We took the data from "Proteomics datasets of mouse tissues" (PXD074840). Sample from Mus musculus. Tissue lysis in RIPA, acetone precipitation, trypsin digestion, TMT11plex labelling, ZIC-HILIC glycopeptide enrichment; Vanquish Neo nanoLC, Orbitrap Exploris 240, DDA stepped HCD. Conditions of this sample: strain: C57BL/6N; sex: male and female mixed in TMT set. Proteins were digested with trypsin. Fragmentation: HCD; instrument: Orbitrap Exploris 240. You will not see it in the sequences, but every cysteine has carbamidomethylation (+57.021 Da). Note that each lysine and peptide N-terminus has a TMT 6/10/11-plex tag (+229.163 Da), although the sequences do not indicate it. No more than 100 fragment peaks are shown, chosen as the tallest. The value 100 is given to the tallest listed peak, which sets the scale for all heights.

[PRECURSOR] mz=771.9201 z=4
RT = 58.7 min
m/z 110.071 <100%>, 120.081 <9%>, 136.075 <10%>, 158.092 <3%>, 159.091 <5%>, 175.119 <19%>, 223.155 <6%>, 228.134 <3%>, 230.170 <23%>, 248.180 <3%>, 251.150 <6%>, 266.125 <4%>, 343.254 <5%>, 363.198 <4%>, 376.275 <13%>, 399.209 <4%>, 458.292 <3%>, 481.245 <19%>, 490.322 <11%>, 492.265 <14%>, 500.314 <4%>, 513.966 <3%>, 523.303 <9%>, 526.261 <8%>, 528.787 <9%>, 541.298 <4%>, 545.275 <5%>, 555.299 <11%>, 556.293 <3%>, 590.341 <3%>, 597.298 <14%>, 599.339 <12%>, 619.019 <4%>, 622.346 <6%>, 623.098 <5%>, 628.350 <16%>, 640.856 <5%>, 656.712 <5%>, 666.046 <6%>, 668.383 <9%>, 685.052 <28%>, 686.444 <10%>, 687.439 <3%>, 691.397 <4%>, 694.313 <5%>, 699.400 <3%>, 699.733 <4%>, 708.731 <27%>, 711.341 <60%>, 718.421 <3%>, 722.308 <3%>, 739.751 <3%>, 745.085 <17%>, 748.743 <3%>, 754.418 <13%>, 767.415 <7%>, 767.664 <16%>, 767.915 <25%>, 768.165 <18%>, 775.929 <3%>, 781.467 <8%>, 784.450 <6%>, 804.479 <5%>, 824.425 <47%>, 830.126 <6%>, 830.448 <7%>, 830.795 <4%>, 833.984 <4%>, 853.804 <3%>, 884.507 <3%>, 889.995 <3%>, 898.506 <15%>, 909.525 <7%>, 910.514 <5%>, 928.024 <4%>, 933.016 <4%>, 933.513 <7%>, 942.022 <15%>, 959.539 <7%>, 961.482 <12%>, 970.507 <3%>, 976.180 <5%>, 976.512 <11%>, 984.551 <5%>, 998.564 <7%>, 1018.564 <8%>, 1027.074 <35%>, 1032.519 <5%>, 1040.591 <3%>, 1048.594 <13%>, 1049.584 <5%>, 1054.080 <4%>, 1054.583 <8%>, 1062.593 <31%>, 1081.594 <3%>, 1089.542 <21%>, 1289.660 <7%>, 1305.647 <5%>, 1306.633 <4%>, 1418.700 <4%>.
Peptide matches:
1. NRPGNALEKEVESIGAHLNAYSTR - 0.99
Calculated monoisotopic mass: 3083.6518 Da
Intensity explained: 71%
Backbone bonds with an ion: 15 of 23
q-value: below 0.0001
Source protein: Cytochrome b-c1 complex subunit 1, mitochondrial (Uqcrc1, Q9CZ13)
Residues: 103-126
Protein's organism: Mus musculus
Stretches of unproven order: N1-R2, P3-E8, K9-E10, S22-T23
Assignments:
175.119 y1
363.198 y3
526.261 y4
597.298 y5
711.341 y6
824.425 y7
961.482 y8
481.245 y8++
1032.519 y9
1089.542 y10
545.275 y10++
1289.660 y12
1418.700 y13
500.314 b2
1081.594 b8
541.298 b8++
784.450 b10++
523.303 b10+++
833.984 b11++
898.506 b12++
599.339 b12+++
942.022 b13++
628.350 b13+++
998.564 b14++
666.046 b14+++
1027.074 b15++
685.052 b15+++
1062.593 b16++
708.731 b16+++
754.418 b17+++
830.126 b19+++
853.804 b20+++
158.092 y1-NH3
694.313 y6-NH3
889.995 b12-NH3++
933.016 b13-H2O++
933.513 b13-NH3++
1018.564 b15-NH3++
1054.080 b16-NH3++
767.415 parent-H2O++++
767.664 parent-NH3++++
223.155 internal-HL-CO
228.134 internal-LN
251.150 internal-HL
266.125 internal-GAH
110.071 imm. H
136.075 imm. Y
230.170 cleaved tag
767.915 parent-NH3++++ iso1
768.165 parent-NH3++++ iso2
1054.583 b16-NH3++ iso1